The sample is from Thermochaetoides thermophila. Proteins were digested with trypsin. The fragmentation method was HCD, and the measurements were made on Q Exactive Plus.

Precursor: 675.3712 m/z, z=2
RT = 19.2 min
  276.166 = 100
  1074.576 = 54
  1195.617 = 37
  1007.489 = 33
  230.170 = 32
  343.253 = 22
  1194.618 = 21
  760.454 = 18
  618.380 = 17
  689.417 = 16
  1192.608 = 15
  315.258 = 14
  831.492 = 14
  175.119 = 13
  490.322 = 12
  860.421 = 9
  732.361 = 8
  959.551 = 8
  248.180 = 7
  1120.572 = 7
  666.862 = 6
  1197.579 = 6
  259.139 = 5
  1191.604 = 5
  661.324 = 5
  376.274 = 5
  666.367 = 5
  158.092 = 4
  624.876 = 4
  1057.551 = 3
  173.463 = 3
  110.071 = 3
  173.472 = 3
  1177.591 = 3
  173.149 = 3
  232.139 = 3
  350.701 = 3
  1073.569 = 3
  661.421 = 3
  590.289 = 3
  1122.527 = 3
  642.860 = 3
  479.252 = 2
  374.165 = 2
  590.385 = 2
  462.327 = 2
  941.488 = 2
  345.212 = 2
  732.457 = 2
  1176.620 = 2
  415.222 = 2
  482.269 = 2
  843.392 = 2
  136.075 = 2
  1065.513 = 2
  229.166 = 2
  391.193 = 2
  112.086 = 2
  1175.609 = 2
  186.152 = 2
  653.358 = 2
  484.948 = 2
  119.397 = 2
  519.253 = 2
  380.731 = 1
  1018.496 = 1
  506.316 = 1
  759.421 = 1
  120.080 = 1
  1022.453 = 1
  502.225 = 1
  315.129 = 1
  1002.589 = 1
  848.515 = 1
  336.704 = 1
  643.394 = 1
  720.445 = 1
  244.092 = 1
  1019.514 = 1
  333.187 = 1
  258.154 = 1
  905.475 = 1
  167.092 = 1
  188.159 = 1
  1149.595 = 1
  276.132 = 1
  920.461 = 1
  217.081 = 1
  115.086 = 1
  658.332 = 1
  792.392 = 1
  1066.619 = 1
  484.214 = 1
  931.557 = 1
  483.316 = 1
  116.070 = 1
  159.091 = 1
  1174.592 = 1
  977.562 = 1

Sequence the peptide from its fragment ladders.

The precursor's neutral mass is 1348.728 Da, given m/z 675.3712 and charge 2+.

Starting from water plus a proton (19.018), the y series reads from the C-terminus:
y1 175.119: +156.101 = R
y2 276.166: +101.047 = T
y3 391.193: +115.027 = D
y4 519.253: +128.060 = Q
y5 590.289: +71.036 = A
y6 661.324: +71.035 = A
y7 732.361: +71.037 = A
y8 860.421: +128.060 = Q
y9 1007.489: +147.068 = F
Subtract the last y ion from the whole peptide (MH+): 342.25 = L/I with the terminal +229.16

With a proton (1.007) as the starting point, the b ladder from the N-terminus reads:
b1 343.253: +342.246 = L/I with the terminal +229.16
b2 490.322: +147.069 = F
b3 618.380: +128.058 = Q
b4 689.417: +71.037 = A
b5 760.454: +71.037 = A
b6 831.492: +71.038 = A
b7 959.551: +128.059 = Q
b8 1074.576: +115.025 = D
The whole peptide (MH+ - H2O) lies 257.15 above the last b ion, matching a gap consistent with R + T

It matches [TMT6plex]-IFQAAAQDTR, which is 1348.730 Da by calculation. Telling L from I takes more than these masses.

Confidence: 99%
What each peak is: y2 276.166, b8 1074.576, y9 1007.489, whole tag 230.170, b1 343.253, b5 760.454, b3 618.380, b4 689.417, a1 315.258, b6 831.492, y1 175.119, b2 490.322, y8 860.421, y7 732.361, b7 959.551, parent-NH3++ 666.862, y2-NH3 259.139, y6 661.324, parent-H2O++ 666.367, y1-NH3 158.092, b8-NH3 1057.551, a4 661.421, y5 590.289, y3-NH3 374.165, a3 590.385, a2 462.327, a5 732.457, y8-NH3 843.392, y3 391.193, immonium R-NH3 112.086, y4 519.253, immonium F 120.080, y4-NH3 502.225, internal-AQD 315.129, internal-QD 244.092, y2-H2O 258.154, internal-FQ 276.132, internal-DT 217.081, a7 931.557
Probable co-eluting peptide: [TMT6plex]-GPFTC[Carbamidomethyl]LNSAR [z=2] - y3 333.187, b5 792.392, b6 905.475, b7 1019.514, y9 1065.513, b9 1177.591